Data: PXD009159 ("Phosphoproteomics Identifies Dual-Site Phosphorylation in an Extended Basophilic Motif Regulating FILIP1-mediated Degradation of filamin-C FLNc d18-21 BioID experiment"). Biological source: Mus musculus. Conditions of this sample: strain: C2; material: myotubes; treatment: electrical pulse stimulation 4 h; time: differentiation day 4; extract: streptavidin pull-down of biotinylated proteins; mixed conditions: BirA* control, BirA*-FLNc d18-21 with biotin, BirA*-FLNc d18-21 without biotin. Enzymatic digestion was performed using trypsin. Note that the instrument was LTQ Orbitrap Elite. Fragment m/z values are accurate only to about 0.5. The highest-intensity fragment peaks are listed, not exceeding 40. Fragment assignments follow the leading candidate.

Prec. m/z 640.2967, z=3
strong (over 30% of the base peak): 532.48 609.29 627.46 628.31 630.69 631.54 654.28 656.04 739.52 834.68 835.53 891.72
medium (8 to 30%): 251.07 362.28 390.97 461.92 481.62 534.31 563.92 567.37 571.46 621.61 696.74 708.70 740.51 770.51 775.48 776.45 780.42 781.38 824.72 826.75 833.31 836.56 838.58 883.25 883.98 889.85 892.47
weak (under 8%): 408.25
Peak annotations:
y12^2 656.04
b5 609.29
y15^2 834.68
y16^2 891.72
b16^2 883.25
y7 780.42
b2 251.07
y10^2 563.92
y14^2 770.51
b8-H2O^2 461.92
b12^2 696.74
b3-H2O 362.28
y7^2 390.97
Peptide: HLENDPSFQAHDTSGQK(+8)
Confidence in the match: almost certain
Calculated monoisotopic mass: 1917.8697 Da
Error: -0.7 ppm
Share of listed intensity explained: 36%
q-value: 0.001
From protein: E3 SUMO-protein ligase RanBP2 (Ranbp2, Q9ERU9)
Stretches of unproven order: N4-D5, P6-S7, F8-A10, H11-D12, T13-Q16